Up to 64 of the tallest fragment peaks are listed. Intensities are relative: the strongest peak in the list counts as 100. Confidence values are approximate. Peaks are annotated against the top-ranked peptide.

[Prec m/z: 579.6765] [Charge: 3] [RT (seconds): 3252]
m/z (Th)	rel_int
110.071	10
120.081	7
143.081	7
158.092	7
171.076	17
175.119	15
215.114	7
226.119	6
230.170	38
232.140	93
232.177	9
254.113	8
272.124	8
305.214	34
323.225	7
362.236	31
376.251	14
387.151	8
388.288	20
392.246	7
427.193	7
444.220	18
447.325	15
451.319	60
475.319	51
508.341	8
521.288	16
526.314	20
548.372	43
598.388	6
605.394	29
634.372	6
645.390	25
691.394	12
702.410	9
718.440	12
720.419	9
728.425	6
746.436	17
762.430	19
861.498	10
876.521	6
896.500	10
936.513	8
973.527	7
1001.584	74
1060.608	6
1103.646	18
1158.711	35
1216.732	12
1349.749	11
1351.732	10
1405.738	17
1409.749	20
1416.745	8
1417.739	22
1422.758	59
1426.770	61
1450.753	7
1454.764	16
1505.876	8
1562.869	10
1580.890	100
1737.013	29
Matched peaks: 175.119 y1 +R; 232.140 y2 +G; 444.220 y4 +PD; 876.521 y5 +K[+304.2071]; 1103.646 y8 +GAV; 1216.732 y9 +L; 392.246 b1 +[+304.2071]-S; 521.288 b2 +E; 634.372 b3 +L; 691.394 b4 +G; 762.430 b5 +A; 861.498 b6 +V; 1505.876 b9 +K[+304.2071]PD; 158.092 y1-17; 215.114 y2-17; 427.193 y4-17; 1737.013 precursor; 645.390 K[+304.2071]PD internal; 702.410 K[+304.2071]PDG internal; 305.214 tag ion
Match: [+304.2071]-SELGAVK[+304.2071]PDGR
How sure: 0.99
PTMs: a TMTpro tag on the N-terminus and a TMTpro tag on K7
Elemental formula: C63[13C]14H131N17[15N]4O23
Monoisotopic mass: 1736.0078 Da
Matched intensity: 28%
Bonds covered: 9 of 10
Protein match: Xylosyltransferase 1 (Xylt1, Q811B1)
Position in protein: 941-951
Taxon: Mus musculus
Precursor neutral mass: 1736.008 Da

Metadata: Sampled organism(s): Mus musculus. The sample: material: chondrocytes; extract: total protein (unenriched); fraction: 04. Protease for the digest: trypsin. Data were collected on Orbitrap Fusion Lumos.